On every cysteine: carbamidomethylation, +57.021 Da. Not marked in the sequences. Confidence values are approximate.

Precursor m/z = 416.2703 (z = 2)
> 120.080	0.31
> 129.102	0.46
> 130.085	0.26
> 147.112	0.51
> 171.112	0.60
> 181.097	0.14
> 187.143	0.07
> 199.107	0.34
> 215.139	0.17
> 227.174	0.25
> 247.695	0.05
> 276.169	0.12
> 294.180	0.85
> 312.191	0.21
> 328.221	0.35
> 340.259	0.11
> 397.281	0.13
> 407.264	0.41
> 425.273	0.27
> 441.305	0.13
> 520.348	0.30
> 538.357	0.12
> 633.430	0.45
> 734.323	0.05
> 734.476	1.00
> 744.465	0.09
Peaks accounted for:
294.180,y2
171.112,int. PT-CO
147.112,y1
129.102,y1-H2O
407.264,y3
328.221,int. TLL
199.107,int. PT
120.080,imm. F
520.348,y4
425.273,b4
130.085,y1-NH3
227.174,int. LL
312.191,b3
215.139,int. TL
181.097,int. PT-H2O
397.281,a4
276.169,y2-H2O
538.357,b5
187.143,int. TL-CO
Assignment: IPTLLFK (leaning, 80%); or PITLLFK (doubtful, 15%)
These differ by one swap of neighbours.

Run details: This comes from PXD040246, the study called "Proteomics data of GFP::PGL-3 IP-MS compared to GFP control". The analysed material came from Caenorhabditis elegans. Conditions of this sample: material: embryos; treatment: heat stress (26 °C); extract: GFP-Trap immunoprecipitation. Proteins were digested with trypsin. Instrument: Orbitrap Exploris 480, HCD.